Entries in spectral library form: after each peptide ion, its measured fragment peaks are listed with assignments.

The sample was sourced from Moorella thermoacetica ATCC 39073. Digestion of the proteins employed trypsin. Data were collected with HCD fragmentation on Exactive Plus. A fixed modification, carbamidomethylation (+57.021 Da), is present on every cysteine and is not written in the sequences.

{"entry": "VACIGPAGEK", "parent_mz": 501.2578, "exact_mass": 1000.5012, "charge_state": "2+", "Mz": [70.066, 72.081, 74.061, 84.045, 84.081, 86.097, 89.072, 101.071, 102.055, 110.072, 112.087, 115.087, 120.081, 127.087, 129.102, 130.086, 133.043, 136.076, 141.102, 143.118, 147.113, 155.081, 157.133, 169.097, 171.113, 175.119, 183.113, 185.128, 187.144, 201.123, 215.048, 226.119, 229.101, 232.075, 240.134, 246.127, 254.148, 256.128, 258.144, 274.122, 303.148, 327.204, 331.143, 333.178, 333.214, 337.188, 355.160, 355.200, 394.173, 407.199, 412.182, 416.204, 417.194, 447.208, 469.220, 469.748, 540.276, 558.287, 671.371, 814.375, 816.422, 831.401, 887.451, 902.440], "ab": [30, 100, 7, 12, 26, 83, 6, 7, 8, 20, 6, 6, 7, 3, 37, 10, 58, 11, 5, 52, 17, 5, 17, 5, 36, 20, 5, 9, 4, 5, 4, 5, 4, 13, 16, 38, 4, 4, 4, 6, 4, 3, 34, 12, 5, 5, 4, 5, 3, 6, 8, 9, 4, 8, 5, 3, 5, 92, 36, 4, 6, 26, 3, 14], "label": ["imm. P", "imm. V", "", "imm. E-18", "imm. K-17", "imm. L/I", "", "", "imm. E", "", "", "", "", "internal-GP-28", "y1-18", "y1-17", "imm. C(cam)", "", "internal-PA-28", "a2", "y1", "internal-GP", "", "internal-PA", "b2", "", "", "", "", "", "", "internal-GPA", "", "internal-AC", "", "internal-CI-28", "", "", "y2-18", "internal-CI", "a3", "", "b3", "y3", "", "", "internal-PAGE", "", "", "y8-18^2+", "", "y8^2+", "", "", "", "", "y6-18", "y6", "y7", "y8-17", "", "y8", "", "y9"]}
Confidence: secure